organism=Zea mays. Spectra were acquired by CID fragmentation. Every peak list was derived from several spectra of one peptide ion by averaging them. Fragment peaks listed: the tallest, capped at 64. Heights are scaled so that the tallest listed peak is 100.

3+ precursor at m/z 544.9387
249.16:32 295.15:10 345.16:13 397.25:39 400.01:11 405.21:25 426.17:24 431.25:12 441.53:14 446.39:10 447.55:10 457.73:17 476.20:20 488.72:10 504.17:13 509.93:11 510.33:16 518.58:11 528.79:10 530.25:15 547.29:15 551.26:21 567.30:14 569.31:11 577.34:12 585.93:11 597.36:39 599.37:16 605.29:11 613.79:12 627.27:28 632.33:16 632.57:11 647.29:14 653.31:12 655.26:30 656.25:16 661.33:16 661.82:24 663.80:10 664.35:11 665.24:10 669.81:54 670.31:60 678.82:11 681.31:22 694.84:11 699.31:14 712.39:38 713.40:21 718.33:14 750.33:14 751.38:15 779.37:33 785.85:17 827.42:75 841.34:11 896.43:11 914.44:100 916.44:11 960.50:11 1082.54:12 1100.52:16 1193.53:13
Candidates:
1. YIQQWSDDSLHIK 0.99
Mods: none; Elemental formula: C74H109N19O23; Calculated mass: 1631.7944 Da; Bonds covered: 9 of 12; Order taken from the database: Y1-I2, H11-K13
Peak annotations: a2 249.16; y3 397.25; b3 405.21; y8(2+) 457.73; internal WSDD 504.17; y4 510.33; y5 597.36; y11-H2O(2+) 669.81; y11-NH3(2+) 670.31; y11(2+) 678.82; y6 712.39; y6 iso1 713.40; y7 827.42; y8-H2O 896.43; y8 914.44; y9 1100.52